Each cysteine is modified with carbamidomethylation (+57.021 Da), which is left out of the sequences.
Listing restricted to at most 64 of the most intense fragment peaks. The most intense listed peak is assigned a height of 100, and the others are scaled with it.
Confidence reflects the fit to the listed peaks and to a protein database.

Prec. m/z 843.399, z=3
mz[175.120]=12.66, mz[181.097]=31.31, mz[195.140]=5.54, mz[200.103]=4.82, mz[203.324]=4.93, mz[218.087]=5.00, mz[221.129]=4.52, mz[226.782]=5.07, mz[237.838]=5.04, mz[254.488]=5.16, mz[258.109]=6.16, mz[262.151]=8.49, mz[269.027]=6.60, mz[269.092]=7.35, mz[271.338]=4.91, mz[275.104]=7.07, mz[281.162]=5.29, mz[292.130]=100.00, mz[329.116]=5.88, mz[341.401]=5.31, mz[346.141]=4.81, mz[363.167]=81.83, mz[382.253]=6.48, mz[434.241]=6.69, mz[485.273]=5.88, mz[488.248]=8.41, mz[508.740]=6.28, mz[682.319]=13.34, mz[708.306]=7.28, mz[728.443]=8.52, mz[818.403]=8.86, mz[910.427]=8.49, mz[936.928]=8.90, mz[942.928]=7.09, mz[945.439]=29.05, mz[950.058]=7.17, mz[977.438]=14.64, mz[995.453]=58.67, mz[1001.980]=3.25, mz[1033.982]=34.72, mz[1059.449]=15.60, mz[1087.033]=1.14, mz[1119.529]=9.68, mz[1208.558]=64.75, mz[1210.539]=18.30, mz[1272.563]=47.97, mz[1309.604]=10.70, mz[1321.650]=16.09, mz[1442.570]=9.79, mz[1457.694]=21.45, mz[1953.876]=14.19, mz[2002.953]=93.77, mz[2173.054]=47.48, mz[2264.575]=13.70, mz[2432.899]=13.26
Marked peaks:
175.120  y1 +R
262.151  y2 +S
488.248  y4 +PE
1059.449  y9
1272.563  y11 +NV
1953.876  y18
977.438  y18 2+
1033.982  y19 2+ +I
292.130  b2 +YQ
363.167  b3 +A
995.453  y9-CH4SO
1321.650  y12-CH4SO
945.439  y18-CH4SO 2+
2002.953  y19-CH4SO
1001.980  y19-CH4SO 2+
2173.054  y21-CH4SO
275.104  b2-NH3
346.141  b3-NH3
910.427  b17-NH3 2+
258.109  internal-AAD
Best candidate: YQAVIAADSSHINVHETGM(+15.99)PESR (90%)
Modifications: oxidation on M19
Elemental formula: C106H166N32O38S
Calculated monoisotopic mass: 2527.1762 Da
Share of listed intensity explained: 63%
Measured neutral mass: 2527.175 Da

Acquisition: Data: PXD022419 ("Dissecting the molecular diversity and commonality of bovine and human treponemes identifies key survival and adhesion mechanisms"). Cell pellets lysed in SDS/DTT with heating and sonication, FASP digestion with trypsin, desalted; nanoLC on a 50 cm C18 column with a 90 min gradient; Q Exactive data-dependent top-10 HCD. The sample: organism: Treponema phagedenis; material: cell pellet. Protease for the digest: trypsin. Instrument used: Q Exactive.